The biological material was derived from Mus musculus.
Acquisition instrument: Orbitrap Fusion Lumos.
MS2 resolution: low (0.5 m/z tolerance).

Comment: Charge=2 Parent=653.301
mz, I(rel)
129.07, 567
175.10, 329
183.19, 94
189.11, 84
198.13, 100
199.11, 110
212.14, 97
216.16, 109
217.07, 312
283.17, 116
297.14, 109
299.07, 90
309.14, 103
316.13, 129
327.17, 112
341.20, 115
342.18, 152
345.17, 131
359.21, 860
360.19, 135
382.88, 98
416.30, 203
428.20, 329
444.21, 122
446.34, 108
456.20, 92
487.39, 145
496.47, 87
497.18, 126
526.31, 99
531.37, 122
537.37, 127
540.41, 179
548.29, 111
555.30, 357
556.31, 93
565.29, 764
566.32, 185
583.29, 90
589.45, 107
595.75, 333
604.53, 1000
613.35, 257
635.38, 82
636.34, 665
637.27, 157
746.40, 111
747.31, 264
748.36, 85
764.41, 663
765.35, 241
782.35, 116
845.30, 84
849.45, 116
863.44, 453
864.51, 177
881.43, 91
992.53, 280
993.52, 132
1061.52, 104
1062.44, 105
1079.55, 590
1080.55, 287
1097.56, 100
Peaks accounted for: 604.53 = parent-H3PO4²⁺; 565.29 = b5; 636.34 = b6; 764.41 = b7; 129.07 = a1 or y1-H2O; 863.44 = b8; 428.20 = b4; 992.53 = b9; 747.31 = b7-NH3; 765.35 = b7 13C; 566.32 = b5 13C; 864.51 = b8 13C; 637.27 = b6 13C; 993.52 = b9 13C; 345.17 = y3-H3PO4; 531.37 = b10-H3PO4²⁺; 444.21 = y4-H3PO4; 341.20 = b3; 548.29 = b5-NH3; 746.40 = b7-H2O; 297.14 = y2-NH3; 216.16 = a2 or y2-H3PO4; 1062.44 = y9; 1061.52 = b10-H3PO4; 526.31 = y10-H3PO4²⁺; 382.88 = b7²⁺; 748.36 = b7-NH3 13C
Top hit: RSPSHAQVES[+79.9663]K (confident, 99%)
Calculated monoisotopic mass: 1304.5874 Da; Order taken from the database: R1-S2, S10-K11